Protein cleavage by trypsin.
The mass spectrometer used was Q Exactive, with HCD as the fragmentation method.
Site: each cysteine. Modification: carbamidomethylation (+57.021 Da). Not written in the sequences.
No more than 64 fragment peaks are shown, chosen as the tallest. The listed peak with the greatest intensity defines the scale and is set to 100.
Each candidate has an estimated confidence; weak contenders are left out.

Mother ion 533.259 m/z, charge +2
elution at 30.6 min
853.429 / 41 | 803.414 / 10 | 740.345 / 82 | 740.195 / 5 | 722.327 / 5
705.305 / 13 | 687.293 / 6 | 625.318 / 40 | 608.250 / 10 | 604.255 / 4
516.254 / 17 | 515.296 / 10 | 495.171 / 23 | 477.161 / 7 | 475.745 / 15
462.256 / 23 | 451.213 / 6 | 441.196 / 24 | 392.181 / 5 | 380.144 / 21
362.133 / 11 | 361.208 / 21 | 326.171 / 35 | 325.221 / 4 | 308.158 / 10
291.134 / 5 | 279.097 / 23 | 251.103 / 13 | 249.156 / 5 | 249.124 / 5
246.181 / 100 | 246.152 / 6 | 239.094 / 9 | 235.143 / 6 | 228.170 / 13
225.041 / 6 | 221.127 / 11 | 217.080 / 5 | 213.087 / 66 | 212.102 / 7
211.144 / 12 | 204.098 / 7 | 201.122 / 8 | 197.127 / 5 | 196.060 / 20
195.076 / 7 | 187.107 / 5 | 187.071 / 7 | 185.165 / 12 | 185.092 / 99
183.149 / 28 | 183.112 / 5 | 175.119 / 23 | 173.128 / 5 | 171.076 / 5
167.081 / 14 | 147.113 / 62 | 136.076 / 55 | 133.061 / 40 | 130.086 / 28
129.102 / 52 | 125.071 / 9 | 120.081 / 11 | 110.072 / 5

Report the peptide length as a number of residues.
The peptide is 9 residues long.

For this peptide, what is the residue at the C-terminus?
That is lysine (K).

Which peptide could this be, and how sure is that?
1. DPLDYTDVK 99%

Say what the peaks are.
246.181 y2 | 185.092 a2 | 740.345 y6 | 213.087 b2 | 147.113 y1 | 136.076 imm(Y) | 129.102 y1-H2O | 853.429 y7 | 625.318 y5 | 326.171 b3 | 130.086 y1-NH3 | 183.149 internal PL-CO | 441.196 b4 | 462.256 y4 | 495.171 internal DYTD | 279.097 internal DY | 380.144 internal DYT | 361.208 y3 | 475.745 y8 2+ | 705.305 b6 | 251.103 internal DY-CO | 228.170 y2-H2O | 211.144 internal PL | 362.133 internal DYT-H2O | 308.158 b3-H2O | 195.076 b2-H2O | 687.293 b6-H2O | 217.080 internal TD | 392.181 internal LDY | 604.255 b5

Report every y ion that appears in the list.
y1, y2, y3, y4, y5, y6, y7 and y8.